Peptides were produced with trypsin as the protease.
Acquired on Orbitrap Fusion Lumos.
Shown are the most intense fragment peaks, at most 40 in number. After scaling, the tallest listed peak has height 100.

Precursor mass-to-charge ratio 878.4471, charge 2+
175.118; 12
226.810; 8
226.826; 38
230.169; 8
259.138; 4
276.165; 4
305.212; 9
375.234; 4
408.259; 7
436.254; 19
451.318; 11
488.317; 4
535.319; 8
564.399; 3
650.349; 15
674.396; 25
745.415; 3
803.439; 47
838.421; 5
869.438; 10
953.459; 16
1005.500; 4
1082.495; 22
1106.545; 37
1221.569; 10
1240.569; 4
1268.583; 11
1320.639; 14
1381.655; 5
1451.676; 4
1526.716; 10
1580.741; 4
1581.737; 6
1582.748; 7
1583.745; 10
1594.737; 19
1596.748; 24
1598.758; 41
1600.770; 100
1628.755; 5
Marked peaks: 803.439 (y6), 1106.545 (y9), 674.396 (y5), 1082.495 (b7), 436.254 (b1), 953.459 (b6), 650.349 (b3), 1320.639 (y11), 175.118 (y1), 1268.583 (b8), 1221.569 (y10), 869.438 (precursor-H2O^2), 305.212 (tag ion), 535.319 (b2), 408.259 (a1), 1381.655 (b9), 838.421 (b5), 1005.500 (y8), 259.138 (y2-NH3), 488.317 (y4), 375.234 (y3), 276.165 (y2)
Shortlist:
- (tmtpro)-MVDTSDEWIVTR 0.99
Modifications: a TMTpro tag on the N-terminus; Calculated mass: 1754.8834 Da; Precursor mass error: -2.1 ppm; Backbone bonds with an ion: 11 of 11; Measured neutral mass: 1754.880 Da